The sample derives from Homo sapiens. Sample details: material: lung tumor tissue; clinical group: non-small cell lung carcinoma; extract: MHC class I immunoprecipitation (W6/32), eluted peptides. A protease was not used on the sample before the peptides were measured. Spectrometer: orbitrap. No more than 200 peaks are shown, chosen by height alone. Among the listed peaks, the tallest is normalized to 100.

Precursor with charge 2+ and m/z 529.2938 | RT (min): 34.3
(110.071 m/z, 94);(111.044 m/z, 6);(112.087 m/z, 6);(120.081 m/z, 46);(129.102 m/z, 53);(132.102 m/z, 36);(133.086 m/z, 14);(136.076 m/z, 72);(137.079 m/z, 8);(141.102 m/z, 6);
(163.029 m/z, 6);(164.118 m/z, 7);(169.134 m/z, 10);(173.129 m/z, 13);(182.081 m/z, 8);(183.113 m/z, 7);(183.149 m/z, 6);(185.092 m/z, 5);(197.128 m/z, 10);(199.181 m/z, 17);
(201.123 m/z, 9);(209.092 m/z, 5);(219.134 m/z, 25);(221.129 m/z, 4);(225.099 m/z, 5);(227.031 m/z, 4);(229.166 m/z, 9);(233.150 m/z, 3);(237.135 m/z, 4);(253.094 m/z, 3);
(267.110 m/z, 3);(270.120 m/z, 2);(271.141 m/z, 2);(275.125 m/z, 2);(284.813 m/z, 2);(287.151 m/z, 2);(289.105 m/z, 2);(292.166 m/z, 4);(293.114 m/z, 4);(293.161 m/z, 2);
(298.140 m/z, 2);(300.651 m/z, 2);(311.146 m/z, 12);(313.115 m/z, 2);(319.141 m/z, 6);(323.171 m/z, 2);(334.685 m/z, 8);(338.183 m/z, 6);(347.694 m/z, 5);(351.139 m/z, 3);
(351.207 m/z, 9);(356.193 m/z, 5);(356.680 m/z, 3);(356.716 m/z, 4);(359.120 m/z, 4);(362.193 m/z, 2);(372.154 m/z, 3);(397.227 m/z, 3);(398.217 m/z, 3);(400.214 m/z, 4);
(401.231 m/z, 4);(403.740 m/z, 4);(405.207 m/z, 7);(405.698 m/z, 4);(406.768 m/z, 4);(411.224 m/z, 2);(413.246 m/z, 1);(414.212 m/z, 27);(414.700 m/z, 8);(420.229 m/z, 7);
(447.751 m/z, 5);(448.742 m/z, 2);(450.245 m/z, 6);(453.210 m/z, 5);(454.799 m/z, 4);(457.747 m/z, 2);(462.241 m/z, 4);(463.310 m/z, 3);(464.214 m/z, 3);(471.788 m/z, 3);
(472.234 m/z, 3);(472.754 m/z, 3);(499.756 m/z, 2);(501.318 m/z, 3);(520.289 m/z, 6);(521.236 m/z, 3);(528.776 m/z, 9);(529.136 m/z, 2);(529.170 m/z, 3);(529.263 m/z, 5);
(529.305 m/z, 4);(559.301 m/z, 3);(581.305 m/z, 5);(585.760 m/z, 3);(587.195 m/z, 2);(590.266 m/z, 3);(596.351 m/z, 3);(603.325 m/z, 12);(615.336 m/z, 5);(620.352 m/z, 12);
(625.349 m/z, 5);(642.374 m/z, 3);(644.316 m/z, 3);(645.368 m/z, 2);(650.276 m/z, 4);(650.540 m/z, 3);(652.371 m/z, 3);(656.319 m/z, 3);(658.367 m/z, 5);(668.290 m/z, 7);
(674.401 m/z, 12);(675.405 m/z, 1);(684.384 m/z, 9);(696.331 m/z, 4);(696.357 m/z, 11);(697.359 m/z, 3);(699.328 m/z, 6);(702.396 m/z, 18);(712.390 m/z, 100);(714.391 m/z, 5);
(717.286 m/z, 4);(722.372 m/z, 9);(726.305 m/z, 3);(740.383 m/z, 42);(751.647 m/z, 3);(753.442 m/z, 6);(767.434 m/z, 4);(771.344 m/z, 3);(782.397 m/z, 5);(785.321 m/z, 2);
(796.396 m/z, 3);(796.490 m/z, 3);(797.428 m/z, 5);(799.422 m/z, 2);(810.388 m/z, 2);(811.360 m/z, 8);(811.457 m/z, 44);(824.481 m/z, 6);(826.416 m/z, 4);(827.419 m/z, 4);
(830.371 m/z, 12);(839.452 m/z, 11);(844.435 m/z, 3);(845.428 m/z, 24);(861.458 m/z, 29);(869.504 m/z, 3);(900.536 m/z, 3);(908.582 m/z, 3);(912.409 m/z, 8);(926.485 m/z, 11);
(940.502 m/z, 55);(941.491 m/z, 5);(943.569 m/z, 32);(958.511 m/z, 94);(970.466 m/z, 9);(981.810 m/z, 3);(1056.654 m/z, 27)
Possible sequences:
1. VPFRTTHSL (high)
Modifications: none
Theoretical neutral mass: 1056.5716 Da
Intensity explained: 41%
Backbone bonds with an ion: 6 of 8
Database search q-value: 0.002
Species: Homo sapiens
Residues whose order the peaks leave open: R4-T6
Matched peaks:
  110.071 H immonium
  112.087 R-17 immonium
  120.081 F immonium
  132.102 y1
  169.134 a2
  197.128 b2
  201.123 y2-18
  219.134 y2
  338.183 y3-18
  356.193 y3
  401.231 int PFR
  411.224 b7-18^2
  420.229 b7^2
  520.289 prec-18^2
  603.325 int PFRTT
  674.401 a6
  675.405 a6 13C
  684.384 b6-18
  702.396 b6
  714.391 y6
  740.383 int PFRTTH
  811.457 a7
  839.452 b7
  844.435 y7-17
  861.458 y7
  926.485 b8
  940.502 y8-18
  941.491 y8-17
  958.511 y8